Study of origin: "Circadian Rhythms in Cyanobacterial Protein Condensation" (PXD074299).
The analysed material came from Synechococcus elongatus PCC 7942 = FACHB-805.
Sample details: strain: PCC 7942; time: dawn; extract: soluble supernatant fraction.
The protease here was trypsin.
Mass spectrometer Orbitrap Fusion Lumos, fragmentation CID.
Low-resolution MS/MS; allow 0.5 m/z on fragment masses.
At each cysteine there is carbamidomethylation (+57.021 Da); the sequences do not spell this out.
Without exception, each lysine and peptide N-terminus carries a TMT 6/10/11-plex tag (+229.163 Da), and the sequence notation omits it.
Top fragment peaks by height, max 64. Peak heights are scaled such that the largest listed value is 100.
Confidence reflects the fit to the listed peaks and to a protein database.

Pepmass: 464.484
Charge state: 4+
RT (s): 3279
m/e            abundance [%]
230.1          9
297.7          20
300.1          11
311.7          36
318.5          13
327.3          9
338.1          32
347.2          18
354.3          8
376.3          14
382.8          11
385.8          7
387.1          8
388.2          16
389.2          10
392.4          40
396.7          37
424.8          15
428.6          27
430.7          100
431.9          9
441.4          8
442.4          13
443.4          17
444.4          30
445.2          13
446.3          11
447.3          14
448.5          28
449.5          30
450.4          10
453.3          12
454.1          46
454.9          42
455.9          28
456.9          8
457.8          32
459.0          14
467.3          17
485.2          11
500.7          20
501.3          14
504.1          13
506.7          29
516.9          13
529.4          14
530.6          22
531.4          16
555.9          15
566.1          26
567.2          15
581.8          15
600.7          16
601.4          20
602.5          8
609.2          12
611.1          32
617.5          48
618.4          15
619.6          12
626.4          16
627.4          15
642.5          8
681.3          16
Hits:
  SAPHAVMHNDVEYR, confident, 99%
Mods: only the fixed ones
Molecular formula: C77[13C]4H124N23[15N]O24S
Bond coverage: 8 of 13
From protein: Xaa-Pro aminopeptidase (Synpcc7942_0075, Q31S62)
Species: Synechococcus elongatus
Measured neutral mass: 1853.907 Da
Matched peaks: 311.7 -> b4(2+) or y7(3+) | 338.1 -> y2 | 388.2 -> b2 | 392.4 -> b9(3+) | 396.7 -> b6(2+) | 430.7 -> b10(3+) | 457.8 -> y11(3+) or y7-H2O(2+) | 467.3 -> y3 or b3-H2O | 485.2 -> b3 | 566.1 -> y4 | 581.8 -> y9(2+) | 617.5 -> y10(2+) | 681.3 -> y5